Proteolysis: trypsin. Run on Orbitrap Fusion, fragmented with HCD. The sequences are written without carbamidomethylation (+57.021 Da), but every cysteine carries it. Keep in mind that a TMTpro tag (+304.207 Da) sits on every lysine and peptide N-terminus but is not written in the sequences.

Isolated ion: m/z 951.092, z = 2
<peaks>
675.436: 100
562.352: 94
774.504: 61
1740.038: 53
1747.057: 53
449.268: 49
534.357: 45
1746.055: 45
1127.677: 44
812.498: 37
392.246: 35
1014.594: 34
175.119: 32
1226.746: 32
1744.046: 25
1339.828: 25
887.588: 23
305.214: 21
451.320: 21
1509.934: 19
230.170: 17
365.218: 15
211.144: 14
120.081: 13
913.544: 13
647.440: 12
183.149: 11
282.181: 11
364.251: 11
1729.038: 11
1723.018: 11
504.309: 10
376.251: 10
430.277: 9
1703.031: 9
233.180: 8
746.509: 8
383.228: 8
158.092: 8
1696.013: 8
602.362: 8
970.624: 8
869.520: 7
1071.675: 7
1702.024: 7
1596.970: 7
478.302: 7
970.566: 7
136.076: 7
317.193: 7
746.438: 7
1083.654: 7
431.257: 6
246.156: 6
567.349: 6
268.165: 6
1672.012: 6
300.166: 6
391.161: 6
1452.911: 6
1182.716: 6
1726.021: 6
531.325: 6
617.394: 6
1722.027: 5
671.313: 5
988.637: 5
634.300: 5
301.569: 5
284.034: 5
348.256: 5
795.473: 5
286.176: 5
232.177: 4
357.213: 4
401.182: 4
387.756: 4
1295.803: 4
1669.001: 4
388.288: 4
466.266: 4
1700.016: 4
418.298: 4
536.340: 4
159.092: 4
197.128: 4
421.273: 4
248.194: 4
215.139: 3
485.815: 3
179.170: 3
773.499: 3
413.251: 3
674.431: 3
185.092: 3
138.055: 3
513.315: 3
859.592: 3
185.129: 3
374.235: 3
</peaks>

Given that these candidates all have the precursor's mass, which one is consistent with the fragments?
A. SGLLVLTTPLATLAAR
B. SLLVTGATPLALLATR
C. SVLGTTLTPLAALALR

Answer: A
Matched b and y ions per candidate: 21 for A, 5 for B and 3 for C.

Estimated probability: 99%
Labelled peaks:
ion	m/z
y1-NH3	158.09
y1	175.12
internal PL-CO	183.15
internal LA	185.13
internal LT-H2O	197.13
internal PL	211.14
internal LT	215.14
y2	246.16
internal LAT-H2O	268.17
internal PLA	282.18
internal LAT	286.18
y3-NH3	300.17
cleaved tag	305.21
y3	317.19
internal ATLA	357.21
a1	364.25
internal TPLA	383.23
b1	392.25
y4-NH3	413.25
a2	421.27
y4	430.28
b2-H2O	431.26
b2	449.27
y5-H2O	513.32
y5	531.33
a3	534.36
b3	562.35
internal PLATLA	567.35
y6	602.36
a4	647.44
b4	675.44
a5	746.51
b5	774.50
y8-NH3	795.47
y8	812.50
a6	859.59
b6	887.59
y9	913.54
b7-H2O	970.62
b7	988.64
y10	1014.59
b8-H2O	1071.68
y11	1127.68
y12	1226.75
y13	1339.83
y14	1452.91
y15	1509.93